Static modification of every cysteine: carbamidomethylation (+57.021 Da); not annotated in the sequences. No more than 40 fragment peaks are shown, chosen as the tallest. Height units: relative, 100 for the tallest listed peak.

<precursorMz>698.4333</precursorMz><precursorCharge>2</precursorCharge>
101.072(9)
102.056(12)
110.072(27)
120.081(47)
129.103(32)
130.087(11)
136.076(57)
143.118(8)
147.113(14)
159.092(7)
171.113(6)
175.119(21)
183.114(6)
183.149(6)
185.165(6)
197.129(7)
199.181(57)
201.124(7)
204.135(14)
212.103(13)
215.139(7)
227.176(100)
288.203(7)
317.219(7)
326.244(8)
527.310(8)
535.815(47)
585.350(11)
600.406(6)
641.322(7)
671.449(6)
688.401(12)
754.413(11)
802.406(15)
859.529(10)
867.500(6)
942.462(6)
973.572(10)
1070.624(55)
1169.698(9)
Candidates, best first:
* IIVPNSTAGLIIGK: 0.70
* LIVPNSTAGLIIGK: 0.30
I/L variants: identical fragment masses.
Precursor neutral mass: 1394.852 Da
What each peak is, assuming the first: [(147.113, "y1 +K"), (204.135, "y2 +G"), (317.219, "y3 +I"), (600.406, "y6 +GLI"), (671.449, "y7 +A"), (859.529, "y9 +ST"), (973.572, "y10 +N"), (1070.624, "y11 +P"), (535.815, "y11++"), (1169.698, "y12 +V"), (585.350, "y12++"), (227.176, "b2 +II"), (326.244, "b3 +V"), (129.103, "y1-H2O"), (130.087, "y1-NH3"), (199.181, "a2"), (143.118, "GL-CO internal"), (171.113, "GL internal"), (197.129, "VP internal"), (212.103, "PN internal")]

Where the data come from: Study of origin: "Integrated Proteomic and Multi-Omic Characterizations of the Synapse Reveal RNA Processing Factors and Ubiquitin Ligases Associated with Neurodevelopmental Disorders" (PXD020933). The study's record names Homo sapiens and Mus musculus. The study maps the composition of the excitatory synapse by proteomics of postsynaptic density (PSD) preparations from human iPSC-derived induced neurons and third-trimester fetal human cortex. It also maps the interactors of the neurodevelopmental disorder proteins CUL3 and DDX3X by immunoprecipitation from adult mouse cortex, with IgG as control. Sample details: strain: hiPSC-derived induced neurons; material: induced neurons; time: 3 weeks; extract: postsynaptic density fraction. The enzyme used for digestion was trypsin. For these measurements the instrument was Q Exactive and fragmentation was done by HCD.